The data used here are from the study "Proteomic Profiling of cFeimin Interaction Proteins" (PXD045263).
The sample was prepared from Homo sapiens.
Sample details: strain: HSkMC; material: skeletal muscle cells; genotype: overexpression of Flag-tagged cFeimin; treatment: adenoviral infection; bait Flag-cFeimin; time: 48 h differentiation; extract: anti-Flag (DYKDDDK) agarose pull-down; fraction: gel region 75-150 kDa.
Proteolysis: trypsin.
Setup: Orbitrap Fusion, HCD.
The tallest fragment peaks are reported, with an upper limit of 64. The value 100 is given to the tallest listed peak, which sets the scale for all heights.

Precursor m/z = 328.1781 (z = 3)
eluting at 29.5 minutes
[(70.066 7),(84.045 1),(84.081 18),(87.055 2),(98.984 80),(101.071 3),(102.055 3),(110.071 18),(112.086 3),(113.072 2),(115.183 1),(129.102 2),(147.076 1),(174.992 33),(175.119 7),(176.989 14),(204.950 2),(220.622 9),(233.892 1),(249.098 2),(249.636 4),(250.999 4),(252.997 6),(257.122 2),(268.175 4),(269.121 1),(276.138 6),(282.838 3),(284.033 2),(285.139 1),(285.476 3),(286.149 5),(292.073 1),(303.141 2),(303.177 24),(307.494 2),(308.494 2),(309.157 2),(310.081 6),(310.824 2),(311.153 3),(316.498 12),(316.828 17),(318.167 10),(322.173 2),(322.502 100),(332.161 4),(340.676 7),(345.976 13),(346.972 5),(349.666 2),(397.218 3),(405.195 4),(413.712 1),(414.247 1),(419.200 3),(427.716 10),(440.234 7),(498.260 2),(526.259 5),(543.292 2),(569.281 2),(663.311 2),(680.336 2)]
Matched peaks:
175.119	y1
303.177	y2
440.234	y3
220.622	y3^2
569.281	y4
285.139	y4^2
349.666	y5^2
427.716	y6^2
285.476	y6^3
414.247	b3
543.292	b4
680.336	b5
340.676	b5^2
286.149	y2-NH3
276.138	y4-H2O^2
419.200	y6-NH3^2
268.175	b2-NH3
397.218	b3-NH3
526.259	b4-NH3
663.311	b5-NH3
332.161	b5-NH3^2
322.173	p-H2O^3
322.502	p-NH3^3
84.045	immonium E-H2O
84.081	immonium K-NH3
101.071	immonium Q
102.055	immonium E
110.071	immonium H
112.086	immonium R-NH3
Putative peptide: KREEHQR
Estimated probability: 99%
Modifications: none
Formula: C39H67N17O13
Monoisotopic mass: 981.5104 Da
Precursor error: +2.1 ppm
Share of listed intensity explained: 50%
Bonds covered: 6 of 6
Organism: Homo sapiens